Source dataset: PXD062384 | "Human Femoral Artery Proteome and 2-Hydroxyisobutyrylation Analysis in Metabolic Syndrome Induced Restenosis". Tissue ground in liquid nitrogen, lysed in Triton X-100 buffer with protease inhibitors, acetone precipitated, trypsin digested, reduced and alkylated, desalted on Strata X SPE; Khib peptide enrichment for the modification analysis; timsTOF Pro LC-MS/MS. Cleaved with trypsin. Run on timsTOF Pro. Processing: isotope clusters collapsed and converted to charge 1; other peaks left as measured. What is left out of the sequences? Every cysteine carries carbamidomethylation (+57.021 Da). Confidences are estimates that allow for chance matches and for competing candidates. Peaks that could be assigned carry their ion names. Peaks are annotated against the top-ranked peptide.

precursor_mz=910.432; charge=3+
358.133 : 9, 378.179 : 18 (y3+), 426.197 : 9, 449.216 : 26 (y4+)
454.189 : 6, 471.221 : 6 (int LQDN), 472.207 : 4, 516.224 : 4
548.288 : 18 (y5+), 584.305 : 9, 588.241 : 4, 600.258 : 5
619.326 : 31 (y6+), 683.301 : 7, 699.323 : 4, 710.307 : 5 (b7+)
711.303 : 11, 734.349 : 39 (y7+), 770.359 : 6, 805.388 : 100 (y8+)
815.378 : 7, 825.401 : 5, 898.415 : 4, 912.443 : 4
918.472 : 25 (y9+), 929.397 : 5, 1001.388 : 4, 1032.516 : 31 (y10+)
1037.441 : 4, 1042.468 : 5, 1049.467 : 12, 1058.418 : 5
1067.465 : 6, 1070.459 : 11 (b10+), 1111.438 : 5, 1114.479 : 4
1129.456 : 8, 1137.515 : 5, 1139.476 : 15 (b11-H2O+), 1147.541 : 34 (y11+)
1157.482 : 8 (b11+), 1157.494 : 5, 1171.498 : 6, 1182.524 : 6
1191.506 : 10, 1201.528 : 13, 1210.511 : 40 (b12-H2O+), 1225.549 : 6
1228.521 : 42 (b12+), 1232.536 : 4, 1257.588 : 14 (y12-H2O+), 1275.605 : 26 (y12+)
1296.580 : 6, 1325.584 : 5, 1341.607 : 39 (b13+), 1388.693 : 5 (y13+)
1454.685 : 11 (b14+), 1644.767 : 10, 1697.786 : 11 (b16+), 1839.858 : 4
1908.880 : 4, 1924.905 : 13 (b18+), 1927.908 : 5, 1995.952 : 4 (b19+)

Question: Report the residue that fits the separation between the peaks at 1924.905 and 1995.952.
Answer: The observed gap, 71.047, agrees with the residue mass of alanine (A), 71.037.

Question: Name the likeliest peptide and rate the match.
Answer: GAVNACHLSCSALLQDNIADAVACAK (prob. 99%)

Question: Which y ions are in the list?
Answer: y3, y4, y5, y6, y7, y8, y9, y10, y11, y12 and y13.

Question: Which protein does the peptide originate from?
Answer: Lysozyme C (LYZ, P61626), residues 90 to 115.